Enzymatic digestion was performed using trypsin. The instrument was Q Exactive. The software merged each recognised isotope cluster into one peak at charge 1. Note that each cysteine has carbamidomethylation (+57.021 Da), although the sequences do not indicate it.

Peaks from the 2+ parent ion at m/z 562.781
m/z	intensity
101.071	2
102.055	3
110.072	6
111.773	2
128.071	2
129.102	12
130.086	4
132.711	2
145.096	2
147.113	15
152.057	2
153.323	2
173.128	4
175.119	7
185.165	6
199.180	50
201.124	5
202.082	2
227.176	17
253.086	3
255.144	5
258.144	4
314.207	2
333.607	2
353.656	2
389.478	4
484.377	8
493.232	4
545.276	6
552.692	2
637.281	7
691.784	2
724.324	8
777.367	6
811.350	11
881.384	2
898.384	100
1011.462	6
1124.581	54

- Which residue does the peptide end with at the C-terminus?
  Residue: arginine (R).

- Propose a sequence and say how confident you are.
  IISSSGSGSSSR (0.99)

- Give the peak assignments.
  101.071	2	n/a
102.055	3	n/a
110.072	6	n/a
111.773	2	n/a
128.071	2	n/a
129.102	12	n/a
130.086	4	n/a
132.711	2	n/a
145.096	2	n/a
147.113	15	n/a
152.057	2	n/a
153.323	2	n/a
173.128	4	int(IS-CO)
175.119	7	y(1)
185.165	6	n/a
199.180	50	a(2)
201.124	5	int(IS)
202.082	2	int(GSG)
227.176	17	b(2)
253.086	3	n/a
255.144	5	n/a
258.144	4	n/a
314.207	2	b(3)
333.607	2	n/a
353.656	2	y(8)-H2O++
389.478	4	n/a
484.377	8	n/a
493.232	4	y(5)
545.276	6	n/a
552.692	2	n/a
637.281	7	y(7)
691.784	2	n/a
724.324	8	y(8)
777.367	6	n/a
811.350	11	y(9)
881.384	2	n/a
898.384	100	y(10)
1011.462	6	y(11)
1124.581	54	n/a

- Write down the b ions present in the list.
  b2 and b3.